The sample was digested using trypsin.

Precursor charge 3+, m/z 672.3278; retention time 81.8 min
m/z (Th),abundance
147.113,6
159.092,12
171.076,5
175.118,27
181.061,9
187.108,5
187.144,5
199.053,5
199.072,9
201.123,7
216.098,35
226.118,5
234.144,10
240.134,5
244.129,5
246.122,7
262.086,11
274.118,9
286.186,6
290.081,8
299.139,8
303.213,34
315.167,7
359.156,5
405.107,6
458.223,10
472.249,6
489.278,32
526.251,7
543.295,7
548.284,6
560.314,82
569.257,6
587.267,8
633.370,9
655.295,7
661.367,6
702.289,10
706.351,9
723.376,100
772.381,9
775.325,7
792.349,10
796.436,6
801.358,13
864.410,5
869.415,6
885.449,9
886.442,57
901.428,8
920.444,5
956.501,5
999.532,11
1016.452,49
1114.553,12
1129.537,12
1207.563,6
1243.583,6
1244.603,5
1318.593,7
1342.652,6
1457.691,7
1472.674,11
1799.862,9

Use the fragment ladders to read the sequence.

Charge 3+ and m/z 672.3278 put the neutral mass of the precursor at 2013.962 Da.

Beginning at water plus a proton (19.018), read the y ions from the C-terminus:
y1 175.118: +156.100 = R
y2 303.213: +128.095 = K
y? 489.278: +186.065 = a gap, perhaps W, or A + D, or E + G
y? 560.314: +71.036 = A
y? 723.376: +163.062 = Y
y? 886.442: +163.066 = Y
y? 999.532: +113.090 = L/I
y? 1114.553: +115.021 = D
y? 1243.583: +129.030 = E
y? 1342.652: +99.069 = V
y? 1457.691: +115.039 = D
y? 1799.862: +342.171 = a gap, perhaps R + W
Mass difference, last y ion to MH+: 215.11 = a gap, perhaps N + T, or Q + S

b series, N-terminal end first, starting from the mass of a proton (1.007):
b2 216.098: +215.091 = a gap, perhaps N + T, or Q + S
b3 315.167: +99.069 = V
b? 772.381: +457.214 = a stretch that the mass alone does not identify
b? 901.428: +129.047 = E
b? 1016.452: +115.024 = D
b? 1129.537: +113.085 = L/I

Joining the ladders at b 315.167 and y 1457.691: 243.12 = a gap, perhaps D + K, or G + W, or R + S

What the steps support is [215.091]V[243.12]DVEDLYYA[186.065]KR; they leave the rest open. Read L as L or I.

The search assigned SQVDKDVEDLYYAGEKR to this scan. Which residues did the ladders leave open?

215.091 Da is SQ, whose residues add up to 215.091.
243.12 Da is DK, whose residues add up to 243.122.
186.065 Da is GE, whose residues add up to 186.064.
The whole peptide comes to 2013.964 Da, against 2013.962 measured.

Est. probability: 99%
Assigned peaks:
y1	175.118
b2-NH3	199.072
b2	216.098
internal DK	244.129
y2-NH3	286.186
y2	303.213
b3	315.167
internal DKD	359.156
internal VDKD	458.223
y4-NH3	472.249
y4	489.278
y5	560.314
y6-NH3	706.351
y6	723.376
b7	772.381
y7-NH3	869.415
y7	886.442
b8	901.428
y8	999.532
b9	1016.452
y9	1114.553
b10	1129.537
y10	1243.583
y11	1342.652
y12	1457.691
y15	1799.862